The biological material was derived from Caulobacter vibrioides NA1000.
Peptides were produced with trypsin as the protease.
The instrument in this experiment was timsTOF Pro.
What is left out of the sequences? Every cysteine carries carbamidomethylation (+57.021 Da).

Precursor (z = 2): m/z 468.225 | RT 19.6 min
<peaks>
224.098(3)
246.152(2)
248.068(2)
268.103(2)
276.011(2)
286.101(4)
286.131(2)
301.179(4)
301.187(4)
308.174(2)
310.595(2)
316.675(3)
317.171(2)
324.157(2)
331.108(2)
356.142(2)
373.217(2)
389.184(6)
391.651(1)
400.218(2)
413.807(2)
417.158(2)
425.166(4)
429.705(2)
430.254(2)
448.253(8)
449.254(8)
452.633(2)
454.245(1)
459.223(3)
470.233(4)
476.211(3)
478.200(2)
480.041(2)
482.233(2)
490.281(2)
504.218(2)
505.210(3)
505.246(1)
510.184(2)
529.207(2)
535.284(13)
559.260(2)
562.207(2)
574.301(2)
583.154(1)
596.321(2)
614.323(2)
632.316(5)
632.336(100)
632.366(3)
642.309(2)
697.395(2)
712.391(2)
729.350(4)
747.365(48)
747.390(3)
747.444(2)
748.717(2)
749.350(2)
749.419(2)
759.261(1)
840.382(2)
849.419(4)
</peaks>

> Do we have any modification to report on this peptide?
No.

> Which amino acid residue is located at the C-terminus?
Lysine, symbol K.

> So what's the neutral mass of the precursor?
934.435 Da, from (m/z − 1.00728) × 2.

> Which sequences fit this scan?
STDPSFGPK
Estimated confidence: 99%

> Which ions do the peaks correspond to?
y3 +GPK 301.187 | y4 +F 448.253 | y5 +S 535.284 | y6 +P 632.336 | y6 2+ 316.675 | y7 +D 747.365 | y6-H2O 614.323 | y7-H2O 729.350 | b3-H2O 286.101 | prec-H2O 2+ 459.223

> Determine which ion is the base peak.
That's y6 at m/z 632.336, in other words the last 6 residues (PSFGPK), charge 1+.

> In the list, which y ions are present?
y3, y4, y5, y6 and y7.

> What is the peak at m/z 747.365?
The ion observed at m/z 747.365 is y7. It represents the last 7 residues (DPSFGPK), charge 1+.